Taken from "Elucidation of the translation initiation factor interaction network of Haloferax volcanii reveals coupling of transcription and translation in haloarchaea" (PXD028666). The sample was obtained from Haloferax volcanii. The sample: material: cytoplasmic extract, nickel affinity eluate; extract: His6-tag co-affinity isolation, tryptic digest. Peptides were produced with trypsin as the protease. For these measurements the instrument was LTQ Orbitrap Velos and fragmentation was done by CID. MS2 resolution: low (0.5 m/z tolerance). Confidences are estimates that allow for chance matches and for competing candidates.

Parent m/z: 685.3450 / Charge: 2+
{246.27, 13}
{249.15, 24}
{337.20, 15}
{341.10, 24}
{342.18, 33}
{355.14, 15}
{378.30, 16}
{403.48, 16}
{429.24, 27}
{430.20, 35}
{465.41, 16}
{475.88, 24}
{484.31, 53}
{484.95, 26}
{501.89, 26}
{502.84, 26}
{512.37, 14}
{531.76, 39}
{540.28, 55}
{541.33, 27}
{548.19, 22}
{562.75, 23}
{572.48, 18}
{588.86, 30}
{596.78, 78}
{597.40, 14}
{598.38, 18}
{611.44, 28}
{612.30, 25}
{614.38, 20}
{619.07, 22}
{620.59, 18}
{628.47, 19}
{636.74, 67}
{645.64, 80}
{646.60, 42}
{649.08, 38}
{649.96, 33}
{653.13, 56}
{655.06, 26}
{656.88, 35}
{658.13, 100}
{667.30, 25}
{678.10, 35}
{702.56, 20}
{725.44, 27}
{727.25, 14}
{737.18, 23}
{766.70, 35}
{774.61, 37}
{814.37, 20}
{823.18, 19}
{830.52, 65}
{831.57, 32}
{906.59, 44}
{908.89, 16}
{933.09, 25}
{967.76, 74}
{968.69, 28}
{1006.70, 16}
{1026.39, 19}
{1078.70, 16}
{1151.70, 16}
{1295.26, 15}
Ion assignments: 645.64 [y7], 967.76 [y10], 830.52 [y9], 540.28 [b5], 484.31 [y10^2], 646.60 [y7 isotope], 831.57 [y9 isotope], 968.69 [y10 isotope], 725.44 [b7], 628.47 [y7-NH3], 598.38 [y12^2 or b13^2], 403.48 [b4], 597.40 [b6], 512.37 [a5 or b11^2], 246.27 [a3]
First choice: SSVEHGQAGIGATR
ID confidence: 98%
Formula: C55H92N20O21; Mass error: +0.6 ppm; Explained intensity: 28%; Protein's organism: Haloferax volcanii; Neutral mass: 1368.675 Da